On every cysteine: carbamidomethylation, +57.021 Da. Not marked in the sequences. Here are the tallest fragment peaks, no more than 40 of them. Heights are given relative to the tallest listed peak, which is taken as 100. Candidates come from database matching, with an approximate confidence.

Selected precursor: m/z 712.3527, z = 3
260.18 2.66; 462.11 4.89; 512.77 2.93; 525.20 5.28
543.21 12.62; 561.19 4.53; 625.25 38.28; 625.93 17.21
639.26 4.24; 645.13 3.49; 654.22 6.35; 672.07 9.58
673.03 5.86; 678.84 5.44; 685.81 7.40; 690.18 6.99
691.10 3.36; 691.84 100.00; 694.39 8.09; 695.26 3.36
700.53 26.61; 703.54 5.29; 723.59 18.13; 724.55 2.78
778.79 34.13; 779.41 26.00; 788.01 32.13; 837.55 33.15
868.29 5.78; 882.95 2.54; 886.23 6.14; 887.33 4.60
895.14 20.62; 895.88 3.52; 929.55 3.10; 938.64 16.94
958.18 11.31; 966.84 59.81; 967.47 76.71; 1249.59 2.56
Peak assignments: y5+ 543.21; y9++ 512.77; y11+ +PQ 1249.59; y13++ +PV 723.59; y14++ +E 788.01; y15++ +V 837.55; y16++ +D 895.14; y18++ +GS 967.47; y18+++ 645.13; y19+++ +T 678.84; b5+ 462.11; b6+ +V 561.19; b7+ +E 690.18; b9+ +PV 886.23; y5-H2O+ 525.20; y14-H2O++ 778.79; y18-H2O++ 958.18; b7-H2O+ 672.07; b9-H2O+ 868.29; y11++ or b12++ 625.25; y17++ or b18++ 938.64; b7+ M+1 691.10
Best hit: TTGSDVEPVPQHCLAPGELK
Conf.: 99%
Molecular formula: C91H147N25O32S | Precursor mass error: -0.1 ppm | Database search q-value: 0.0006 | Protein match: Os12g0569300 protein (LOC_Os12g38150, Q2QND8) | Location: 190-209 | Species: Oryza sativa | Precursor neutral mass: 2134.036 Da | Stretches of unproven order: G3-S4, P8-V9, P10-Q11, H12-A15, P16-K20

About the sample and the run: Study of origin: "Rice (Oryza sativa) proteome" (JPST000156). organism=Oryza sativa. Experimental condition: material: undifferentiated cultured cells; extract: tryptic digest. The protein sample was treated with trypsin for digestion. Measurements were performed with LTQ Orbitrap as the instrument. MS2 resolution: low (0.5 m/z tolerance).